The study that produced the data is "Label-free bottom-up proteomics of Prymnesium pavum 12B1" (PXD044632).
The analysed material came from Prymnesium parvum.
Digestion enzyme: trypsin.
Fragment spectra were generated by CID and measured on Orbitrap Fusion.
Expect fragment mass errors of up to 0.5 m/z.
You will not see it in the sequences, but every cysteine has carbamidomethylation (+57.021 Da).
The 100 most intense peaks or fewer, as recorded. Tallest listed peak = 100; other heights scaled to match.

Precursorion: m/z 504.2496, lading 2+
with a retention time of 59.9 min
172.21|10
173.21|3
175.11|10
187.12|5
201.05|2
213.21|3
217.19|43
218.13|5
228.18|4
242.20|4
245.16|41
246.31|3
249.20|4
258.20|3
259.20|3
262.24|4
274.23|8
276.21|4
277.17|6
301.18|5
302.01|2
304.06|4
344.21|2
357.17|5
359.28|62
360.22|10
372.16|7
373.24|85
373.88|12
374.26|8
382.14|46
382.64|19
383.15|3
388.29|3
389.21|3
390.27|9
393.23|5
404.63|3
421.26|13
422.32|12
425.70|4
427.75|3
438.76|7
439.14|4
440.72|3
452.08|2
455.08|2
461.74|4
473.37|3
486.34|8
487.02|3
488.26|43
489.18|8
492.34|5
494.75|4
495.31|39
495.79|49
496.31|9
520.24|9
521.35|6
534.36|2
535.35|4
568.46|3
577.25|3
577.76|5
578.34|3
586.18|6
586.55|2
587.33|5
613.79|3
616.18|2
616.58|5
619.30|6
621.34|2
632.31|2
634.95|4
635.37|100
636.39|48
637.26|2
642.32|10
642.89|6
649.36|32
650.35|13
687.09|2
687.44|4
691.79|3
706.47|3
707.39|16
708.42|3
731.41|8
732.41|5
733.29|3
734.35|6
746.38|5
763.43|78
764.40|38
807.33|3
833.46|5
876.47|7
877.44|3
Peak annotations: 175.11: y(1) +R | 262.24: y(2) +S | 359.28: y(3) +P | 488.26: y(4) +E | 635.37: y(5) +F | 763.43: y(6) +Q | 382.14: y(6)²⁺ | 876.47: y(7) +L | 245.16: b(2) +ML | 373.24: b(3) +Q | 520.24: b(4) +F | 649.36: b(5) +E | 833.46: b(7) +PS | 632.31: b(5)-NH3 | 217.19: a(2) | 495.31: precursor-H2O²⁺ | 360.22: y(3)+i | 489.18: y(4)+i | 636.39: y(5)+i | 650.35: b(5)+i | 764.40: y(6)+i | 877.44: y(7)+i
Shortlist:
1. MLQFEPSR (99%)
PTMs: none
Formula: C44H70N12O13S
Calculated mass: 1006.4906 Da
Error: -5.9 ppm
Explained intensity: 63%
Bonds covered: 7 of 7
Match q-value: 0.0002
From protein: cyclin-dependent kinase (AB1Y20_009205, A0AB34K3X5)
Location: 270-277
Measured neutral mass: 1006.485 Da